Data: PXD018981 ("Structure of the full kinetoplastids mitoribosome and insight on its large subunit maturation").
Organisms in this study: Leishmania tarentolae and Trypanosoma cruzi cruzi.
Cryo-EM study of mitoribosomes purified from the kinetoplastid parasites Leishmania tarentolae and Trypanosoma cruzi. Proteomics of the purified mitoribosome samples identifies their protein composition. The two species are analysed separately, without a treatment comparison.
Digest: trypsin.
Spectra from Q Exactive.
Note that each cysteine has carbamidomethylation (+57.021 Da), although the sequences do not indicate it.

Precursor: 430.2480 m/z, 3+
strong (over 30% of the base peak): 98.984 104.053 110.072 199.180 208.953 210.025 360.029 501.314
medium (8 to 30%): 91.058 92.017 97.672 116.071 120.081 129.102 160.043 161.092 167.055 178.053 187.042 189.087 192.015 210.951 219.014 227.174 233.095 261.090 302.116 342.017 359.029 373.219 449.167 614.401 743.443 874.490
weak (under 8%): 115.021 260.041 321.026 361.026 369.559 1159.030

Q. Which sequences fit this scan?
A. LISTMEIPTRK
Confidence: very strong

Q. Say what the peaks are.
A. 501.314 y4 | 614.401 y5 | 743.443 y6 | 874.490 y7 | 227.174 b2 | 129.102 y1-H2O | 199.180 a2 | 104.053 immonium M

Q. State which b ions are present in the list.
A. b2.

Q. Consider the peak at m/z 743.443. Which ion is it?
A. m/z 743.443 is assigned as y6, that is, the last 6 residues (EIPTRK), charge 1+.

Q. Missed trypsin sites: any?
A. Yes, 1: after R10.

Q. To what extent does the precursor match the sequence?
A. Calculated m/z: 430.2480; error: +0.1 ppm.